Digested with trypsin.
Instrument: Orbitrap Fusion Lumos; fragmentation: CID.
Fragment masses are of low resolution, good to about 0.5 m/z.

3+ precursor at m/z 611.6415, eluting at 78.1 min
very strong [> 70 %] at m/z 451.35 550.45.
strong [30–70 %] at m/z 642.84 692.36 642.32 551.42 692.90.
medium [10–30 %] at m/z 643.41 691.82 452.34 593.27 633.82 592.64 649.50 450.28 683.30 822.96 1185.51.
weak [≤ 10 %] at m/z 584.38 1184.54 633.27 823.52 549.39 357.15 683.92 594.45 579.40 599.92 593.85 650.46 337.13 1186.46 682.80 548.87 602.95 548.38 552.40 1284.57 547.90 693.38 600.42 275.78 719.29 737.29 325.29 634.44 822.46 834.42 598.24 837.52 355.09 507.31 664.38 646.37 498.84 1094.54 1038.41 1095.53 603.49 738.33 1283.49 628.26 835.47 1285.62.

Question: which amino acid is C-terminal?
Lysine, i.e. K.

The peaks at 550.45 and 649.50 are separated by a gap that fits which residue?
Measured gap 99.05 versus residue mass 99.07: a match to valine (V).

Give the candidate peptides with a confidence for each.
- [+42.0106]-M[+15.9949]M[+15.9949]LGTEGGEGFVVK[+304.2071] (firm)

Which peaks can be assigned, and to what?
451.35 = y1, 550.45 = y2, 642.32 = b12++, 551.42 = y2 iso1, 691.82 = b13++, 452.34 = y1 iso1, 592.64 = b11++, 649.50 = y3, 450.28 = b3, 1184.54 = b11, 633.27 = b12-H2O++, 650.46 = y3 iso1, 337.13 = b2, 548.87 = y8++, 275.78 = y2++, 719.29 = b6-H2O, 737.29 = b6, 325.29 = y3++, 822.46 = y13++, 507.31 = b4, 1283.49 = b12

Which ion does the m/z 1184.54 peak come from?
Assignment for m/z 1184.54: b11, i.e. the first 11 residues (MMLGTEGGEGF), charge 1+.

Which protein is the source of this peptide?
Heterogeneous nuclear ribonucleoprotein H (HNRNPH1, P31943), residues 1 to 14.

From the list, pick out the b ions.
b2, b3, b4, b6, b11, b12 and b13.

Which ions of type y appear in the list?
y1, y2, y3, y8 and y13.